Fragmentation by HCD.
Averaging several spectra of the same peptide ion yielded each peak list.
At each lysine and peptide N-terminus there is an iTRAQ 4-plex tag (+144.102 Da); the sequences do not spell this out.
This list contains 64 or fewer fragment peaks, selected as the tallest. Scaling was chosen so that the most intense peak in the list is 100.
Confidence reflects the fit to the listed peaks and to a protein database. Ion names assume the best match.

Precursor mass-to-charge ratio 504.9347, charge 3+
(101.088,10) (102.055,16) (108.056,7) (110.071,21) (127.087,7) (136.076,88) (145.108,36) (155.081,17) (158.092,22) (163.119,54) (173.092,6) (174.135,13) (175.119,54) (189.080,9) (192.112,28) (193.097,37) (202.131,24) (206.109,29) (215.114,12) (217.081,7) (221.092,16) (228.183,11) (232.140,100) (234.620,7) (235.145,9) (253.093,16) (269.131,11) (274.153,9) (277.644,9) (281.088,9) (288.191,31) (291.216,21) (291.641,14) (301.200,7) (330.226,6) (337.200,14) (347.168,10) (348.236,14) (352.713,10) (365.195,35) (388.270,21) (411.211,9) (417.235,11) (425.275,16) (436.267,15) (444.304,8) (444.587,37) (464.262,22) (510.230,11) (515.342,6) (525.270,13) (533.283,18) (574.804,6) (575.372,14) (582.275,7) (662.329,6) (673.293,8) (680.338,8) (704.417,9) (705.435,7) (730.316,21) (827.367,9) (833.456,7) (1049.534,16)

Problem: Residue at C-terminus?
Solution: It is arginine (R).

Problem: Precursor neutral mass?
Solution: From (m/z − 1.00728) × 3 we get 1511.782 Da.

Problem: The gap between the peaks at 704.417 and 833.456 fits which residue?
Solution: Taking the difference yields 129.039, in agreement with glutamate (E), residue mass 129.043.

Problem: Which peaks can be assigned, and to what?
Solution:
175.119  y1 +R
575.372  y4 +AGK
288.191  y4 2+
704.417  y5 +E
352.713  y5 2+
833.456  y6 +E
417.235  y6 2+
1049.534  y8 +SE
525.270  y8 2+
574.804  y9 2+ +V
202.131  b1 +G
365.195  b2 +Y
464.262  b3 +V
680.338  b5 +SE
158.092  y1-NH3
533.283  b4-H2O
662.329  b5-H2O
174.135  a1
337.200  a2
436.267  a3
102.055  imm(E)
136.076  imm(Y)
145.108  cleaved tag

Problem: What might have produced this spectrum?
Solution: GYVSEEEAGKR [98%]

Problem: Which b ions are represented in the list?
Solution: b1, b2, b3 and b5.